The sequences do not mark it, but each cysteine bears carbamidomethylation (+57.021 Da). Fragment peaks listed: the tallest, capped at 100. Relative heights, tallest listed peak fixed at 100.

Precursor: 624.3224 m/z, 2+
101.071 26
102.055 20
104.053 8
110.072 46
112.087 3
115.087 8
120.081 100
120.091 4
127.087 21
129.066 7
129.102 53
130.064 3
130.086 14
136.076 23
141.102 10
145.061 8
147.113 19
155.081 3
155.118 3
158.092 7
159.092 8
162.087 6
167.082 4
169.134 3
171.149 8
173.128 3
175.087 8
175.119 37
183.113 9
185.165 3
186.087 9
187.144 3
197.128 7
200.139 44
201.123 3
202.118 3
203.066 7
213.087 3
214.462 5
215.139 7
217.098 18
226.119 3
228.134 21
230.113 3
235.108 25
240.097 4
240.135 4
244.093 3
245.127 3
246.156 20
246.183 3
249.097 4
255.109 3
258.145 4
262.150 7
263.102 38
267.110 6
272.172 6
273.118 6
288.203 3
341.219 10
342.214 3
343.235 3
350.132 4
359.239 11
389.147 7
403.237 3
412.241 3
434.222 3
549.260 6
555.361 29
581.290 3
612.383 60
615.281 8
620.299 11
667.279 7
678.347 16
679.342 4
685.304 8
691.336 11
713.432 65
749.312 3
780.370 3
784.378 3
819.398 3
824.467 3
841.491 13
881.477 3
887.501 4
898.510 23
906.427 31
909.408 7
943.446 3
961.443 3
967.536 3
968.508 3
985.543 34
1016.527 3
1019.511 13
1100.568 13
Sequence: FDSGQTGPVIAR 0.99
Modified residues: none | Molecular formula: C54H86N16O18 | Mass error: -0.3 ppm | Backbone bonds with an ion: 10 of 11 | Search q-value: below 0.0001 | Organism: Dreissena polymorpha | Neutral mass: 1246.630 Da
Peak assignments:
y1 175.119
y2 246.156
y3 359.239
y5 555.361
y6 612.383
y7 713.432
y8 841.491
y9 898.510
y10 985.543
y11 1100.568
b2 263.102
b3 350.132
y1-NH3 158.092
y3-NH3 342.214
y8-NH3 824.467
y8-H2O²⁺ 412.241
y9-NH3 881.477
y10-H2O 967.536
y10-NH3 968.508
b4-H2O 389.147
a2 235.108
int. GP-CO 127.087
int. SG 145.061
int. GP 155.081
int. PV-CO 169.134
int. GQ 186.087
int. PV 197.128
int. QT-CO 202.118
int. DS 203.066
int. QT 230.113
int. SGQ-H2O 255.109
int. SGQ 273.118
Q immonium 101.071
R-NH3 immonium 112.087
F immonium 120.081
Another precursor seems to contribute: NLISQAATGESR (2+, m/z 623.82): b2 228.134, y2 262.150, b3 341.219, y5 549.260, y6 620.299, y7 691.336, y8 819.398, y9 906.427, y10 1019.511

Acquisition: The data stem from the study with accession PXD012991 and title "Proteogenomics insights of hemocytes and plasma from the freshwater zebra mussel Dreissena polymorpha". The sample was taken from Dreissena polymorpha. The digestion used trypsin. Acquired on Q Exactive.